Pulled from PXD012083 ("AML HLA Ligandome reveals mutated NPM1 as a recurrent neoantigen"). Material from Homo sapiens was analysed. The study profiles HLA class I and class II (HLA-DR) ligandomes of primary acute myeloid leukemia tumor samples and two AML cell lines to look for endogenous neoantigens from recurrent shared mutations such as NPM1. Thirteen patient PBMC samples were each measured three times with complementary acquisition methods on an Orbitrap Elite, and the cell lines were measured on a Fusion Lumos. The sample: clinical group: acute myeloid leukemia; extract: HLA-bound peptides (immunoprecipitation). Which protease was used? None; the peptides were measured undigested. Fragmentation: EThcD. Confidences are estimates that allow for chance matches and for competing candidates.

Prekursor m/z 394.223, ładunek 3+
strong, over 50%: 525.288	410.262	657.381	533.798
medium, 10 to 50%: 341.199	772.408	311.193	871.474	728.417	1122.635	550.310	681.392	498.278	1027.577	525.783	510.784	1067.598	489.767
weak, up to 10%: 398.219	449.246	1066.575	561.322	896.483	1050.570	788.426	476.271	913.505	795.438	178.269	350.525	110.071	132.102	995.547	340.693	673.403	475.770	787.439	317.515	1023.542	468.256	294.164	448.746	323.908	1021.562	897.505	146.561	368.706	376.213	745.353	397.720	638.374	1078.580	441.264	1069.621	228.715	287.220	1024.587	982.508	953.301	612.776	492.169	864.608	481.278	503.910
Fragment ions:
110.071,imm(H)
132.102,y1
294.164,b2
311.193,c2
341.199,c5^2
376.213,b3-NH3
398.219,c6^2
410.262,c3
448.746,c7^2
489.767,b8^2
498.278,c8^2
525.288,c4
533.798,c9^2
657.381,z6
673.403,y6
681.392,c5
772.408,z7
788.426,y7
795.438,c6
871.474,z8
896.483,c7
995.547,c8
1027.577,z9
1066.575,c9
ID: HRVDRNTVAL
How sure: confident
Modified residues: none | Molecular formula: C49H85N19O15 | Calculated mass: 1179.6473 Da | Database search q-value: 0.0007 | Measured neutral mass: 1179.647 Da | Order not shown by the fragments: none